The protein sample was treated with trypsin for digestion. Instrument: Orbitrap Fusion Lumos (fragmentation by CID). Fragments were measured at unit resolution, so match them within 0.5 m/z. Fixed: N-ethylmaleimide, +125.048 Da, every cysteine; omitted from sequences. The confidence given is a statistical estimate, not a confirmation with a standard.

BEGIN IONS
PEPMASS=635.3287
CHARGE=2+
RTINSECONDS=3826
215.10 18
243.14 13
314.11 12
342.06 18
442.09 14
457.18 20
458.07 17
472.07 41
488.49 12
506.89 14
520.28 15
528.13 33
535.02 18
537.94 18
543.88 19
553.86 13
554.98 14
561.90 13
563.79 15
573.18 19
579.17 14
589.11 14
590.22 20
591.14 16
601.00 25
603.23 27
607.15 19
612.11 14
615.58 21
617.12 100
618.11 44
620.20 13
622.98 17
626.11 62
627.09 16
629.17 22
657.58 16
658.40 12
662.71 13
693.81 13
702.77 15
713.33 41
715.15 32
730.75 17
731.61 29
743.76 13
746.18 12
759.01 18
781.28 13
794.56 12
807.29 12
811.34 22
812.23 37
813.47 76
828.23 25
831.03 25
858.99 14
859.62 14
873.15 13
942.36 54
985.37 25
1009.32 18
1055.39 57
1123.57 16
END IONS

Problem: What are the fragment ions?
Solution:
m/z 472.07: y3 +PCK
m/z 601.00: y4 +E
m/z 715.15: y5 +N
m/z 828.23: y6 +L
m/z 942.36: y7 +N
m/z 1055.39: y8 +L
m/z 528.13: y8(2+)
m/z 215.10: b2 +IT
m/z 442.09: b4 +LN
m/z 781.28: b7-17
m/z 626.11: precursor-18(2+)

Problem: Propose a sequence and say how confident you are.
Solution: ITLNLNEPCK
ID confidence: 0.99

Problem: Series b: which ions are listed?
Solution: b2 and b4.

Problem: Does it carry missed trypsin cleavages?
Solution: None.